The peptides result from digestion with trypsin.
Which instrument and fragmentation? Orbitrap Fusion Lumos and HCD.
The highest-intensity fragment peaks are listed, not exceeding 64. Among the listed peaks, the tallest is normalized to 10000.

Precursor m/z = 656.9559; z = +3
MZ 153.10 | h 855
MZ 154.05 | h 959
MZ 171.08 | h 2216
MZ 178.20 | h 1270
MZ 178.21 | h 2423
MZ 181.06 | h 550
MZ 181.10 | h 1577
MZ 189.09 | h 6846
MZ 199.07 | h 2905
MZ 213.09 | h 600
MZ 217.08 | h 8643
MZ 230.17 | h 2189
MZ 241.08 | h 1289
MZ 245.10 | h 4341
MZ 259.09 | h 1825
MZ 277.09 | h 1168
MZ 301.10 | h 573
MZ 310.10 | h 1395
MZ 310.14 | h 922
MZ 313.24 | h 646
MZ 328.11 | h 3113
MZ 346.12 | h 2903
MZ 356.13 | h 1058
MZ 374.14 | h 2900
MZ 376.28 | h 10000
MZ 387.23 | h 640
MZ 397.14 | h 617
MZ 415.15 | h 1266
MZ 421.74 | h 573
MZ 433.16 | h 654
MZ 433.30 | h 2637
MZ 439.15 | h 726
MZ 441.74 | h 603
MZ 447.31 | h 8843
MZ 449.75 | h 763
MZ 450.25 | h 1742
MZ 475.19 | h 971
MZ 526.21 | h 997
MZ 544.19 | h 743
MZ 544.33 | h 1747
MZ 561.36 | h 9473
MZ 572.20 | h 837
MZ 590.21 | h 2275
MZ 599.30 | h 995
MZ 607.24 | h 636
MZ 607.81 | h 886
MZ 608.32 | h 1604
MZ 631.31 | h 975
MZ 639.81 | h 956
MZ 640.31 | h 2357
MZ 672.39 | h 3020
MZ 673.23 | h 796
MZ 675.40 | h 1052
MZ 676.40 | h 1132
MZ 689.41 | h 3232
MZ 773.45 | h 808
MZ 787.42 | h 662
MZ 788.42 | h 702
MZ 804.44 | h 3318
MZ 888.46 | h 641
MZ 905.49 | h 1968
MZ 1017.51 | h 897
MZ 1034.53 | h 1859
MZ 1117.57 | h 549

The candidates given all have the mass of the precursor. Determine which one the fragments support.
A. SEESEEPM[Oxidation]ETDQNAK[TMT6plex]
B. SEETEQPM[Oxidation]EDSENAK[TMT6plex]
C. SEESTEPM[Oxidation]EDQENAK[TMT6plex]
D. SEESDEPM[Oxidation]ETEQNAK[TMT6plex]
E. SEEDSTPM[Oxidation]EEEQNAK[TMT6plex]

Answer: A
The counts of b and y ions that match are 11 for A, 5 for B, 6 for C, 7 for D and 6 for E.

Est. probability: 95%
Labelled peaks:
| m/z | ion |
|---|---|
| 189.09 | a2 |
| 199.07 | b2-H2O |
| 217.08 | b2 |
| 230.17 | cleaved tag |
| 241.08 | int(EE-H2O) |
| 245.10 | int(PM[Oxidation]) |
| 259.09 | int(EE) |
| 277.09 | int(M[Oxidation]E) |
| 328.11 | b3-H2O |
| 346.12 | b3 |
| 356.13 | int(EPM[Oxidation]-H2O) |
| 374.14 | int(EPM[Oxidation]) |
| 376.28 | y1 |
| 415.15 | b4-H2O |
| 433.16 | b4 |
| 447.31 | y2 |
| 475.19 | int(PM[Oxidation]ET) |
| 544.19 | b5-H2O |
| 544.33 | y3-NH3 |
| 561.36 | y3 |
| 590.21 | int(PM[Oxidation]ETD) |
| 607.81 | y9-CH4SO++ |
| 631.31 | y9-NH3++ |
| 639.81 | y9++ |
| 672.39 | y4-NH3 |
| 673.23 | b6-H2O |
| 689.41 | y4 |
| 787.42 | y5-NH3 |
| 804.44 | y5 |
| 888.46 | y6-NH3 |
| 905.49 | y6 |
| 1017.51 | y7-NH3 |
| 1034.53 | y7 |
| 1117.57 | y8-CH4SO |